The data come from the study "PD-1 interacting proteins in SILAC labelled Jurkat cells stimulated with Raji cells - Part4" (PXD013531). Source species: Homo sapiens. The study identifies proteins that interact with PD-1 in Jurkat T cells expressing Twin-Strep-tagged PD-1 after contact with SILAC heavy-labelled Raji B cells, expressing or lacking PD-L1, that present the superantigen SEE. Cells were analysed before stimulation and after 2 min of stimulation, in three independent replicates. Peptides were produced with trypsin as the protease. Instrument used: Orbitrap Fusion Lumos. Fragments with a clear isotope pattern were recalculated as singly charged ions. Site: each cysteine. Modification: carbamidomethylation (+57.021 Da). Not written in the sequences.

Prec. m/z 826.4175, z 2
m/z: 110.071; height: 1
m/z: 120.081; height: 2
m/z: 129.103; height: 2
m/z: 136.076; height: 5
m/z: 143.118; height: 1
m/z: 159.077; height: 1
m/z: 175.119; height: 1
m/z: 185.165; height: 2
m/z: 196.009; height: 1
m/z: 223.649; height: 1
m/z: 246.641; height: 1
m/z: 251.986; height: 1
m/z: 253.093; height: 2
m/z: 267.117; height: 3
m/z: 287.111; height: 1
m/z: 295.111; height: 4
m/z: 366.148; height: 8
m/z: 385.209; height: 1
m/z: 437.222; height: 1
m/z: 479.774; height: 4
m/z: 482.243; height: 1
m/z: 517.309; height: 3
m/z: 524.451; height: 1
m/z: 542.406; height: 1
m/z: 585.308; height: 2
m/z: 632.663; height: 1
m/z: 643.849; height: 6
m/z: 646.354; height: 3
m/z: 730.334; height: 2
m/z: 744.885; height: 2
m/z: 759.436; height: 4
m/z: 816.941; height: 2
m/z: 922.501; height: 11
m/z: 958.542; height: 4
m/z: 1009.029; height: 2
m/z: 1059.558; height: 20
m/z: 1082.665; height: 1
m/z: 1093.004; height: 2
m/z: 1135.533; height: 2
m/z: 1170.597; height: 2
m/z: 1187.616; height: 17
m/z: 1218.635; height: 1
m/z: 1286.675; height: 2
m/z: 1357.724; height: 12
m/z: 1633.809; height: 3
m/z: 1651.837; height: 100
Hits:
1. YMAVQHYIETLQR (prob. 99%)
Modifications: none; Chemical formula: C74H114N20O21S; Calculated mass: 1650.8188 Da; Explained intensity: 83%; Backbone bonds with an ion: 10 of 12; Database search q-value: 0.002; Taxon: Homo sapiens
Fragment annotation:
mz,ion
110.071,H immonium
136.076,Y immonium
175.119,y1
267.117,a2
295.111,b2
366.148,b3
517.309,y4
585.308,y9-H2O^2
643.849,y10^2
646.354,y5
730.334,b6
744.885,y12^2
759.436,y6
922.501,y7
1059.558,y8
1135.533,b9
1170.597,y9-NH3
1187.616,y9
1286.675,y10
1357.724,y11
1651.837,precursor